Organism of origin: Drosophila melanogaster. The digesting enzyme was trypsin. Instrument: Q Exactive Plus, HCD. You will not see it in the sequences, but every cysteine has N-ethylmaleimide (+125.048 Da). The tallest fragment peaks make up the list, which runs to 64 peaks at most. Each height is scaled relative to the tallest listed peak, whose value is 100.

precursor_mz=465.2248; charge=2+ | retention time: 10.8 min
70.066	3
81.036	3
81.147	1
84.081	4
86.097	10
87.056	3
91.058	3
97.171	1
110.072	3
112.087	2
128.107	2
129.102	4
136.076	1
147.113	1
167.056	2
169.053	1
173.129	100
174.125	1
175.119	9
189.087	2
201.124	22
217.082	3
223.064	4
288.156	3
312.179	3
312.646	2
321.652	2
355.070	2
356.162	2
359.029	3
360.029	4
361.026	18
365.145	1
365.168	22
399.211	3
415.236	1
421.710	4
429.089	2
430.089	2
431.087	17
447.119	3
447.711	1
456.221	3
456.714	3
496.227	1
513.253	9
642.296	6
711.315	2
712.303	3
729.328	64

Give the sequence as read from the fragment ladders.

Taking the precursor at m/z 465.2248 with its charge of 2+, we get a neutral mass of 928.435 Da.

y ladder, starting at 19.018 for water plus a proton, read from the C-terminus:
y1 175.119: +156.101 = R
y2 312.179: +137.060 = H
y3 399.211: +87.032 = S
y4 513.253: +114.042 = N
y5 642.296: +129.043 = E
y6 729.328: +87.032 = S
Taking the last y ion from MH+ leaves 200.11 = a gap that fits L/I + S, or T + V (order open)

b series from the N-terminal end, starting value H+ (1.007):
b2 201.124: +200.117 = a gap that fits L/I + S, or T + V (order open)
b3 288.156: +87.032 = S

Combined: {200.117}SENSHR. These steps give only the mass of each gap.

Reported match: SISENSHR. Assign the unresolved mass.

- SI: calculated 200.116, observed 200.117
Peptide mass: 928.436 Da (calculated).

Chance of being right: 0.99
Assigned peaks: [(175.119, "y_1"), (312.179, "y_2"), (399.211, "y_3"), (513.253, "y_4"), (642.296, "y_5"), (321.652, "y_5++"), (729.328, "y_6"), (365.168, "y_6++"), (421.710, "y_7++"), (201.124, "b_2"), (288.156, "b_3"), (496.227, "y_4-NH3"), (312.646, "y_5-H2O++"), (711.315, "y_6-H2O"), (712.303, "y_6-NH3"), (356.162, "y_6-H2O++"), (173.129, "a_2"), (456.221, "precursor-H2O++"), (456.714, "precursor-NH3++"), (189.087, "internal SE-CO"), (217.082, "internal SE"), (86.097, "imm L/I"), (87.056, "imm N"), (110.072, "imm H"), (112.087, "imm R-NH3")]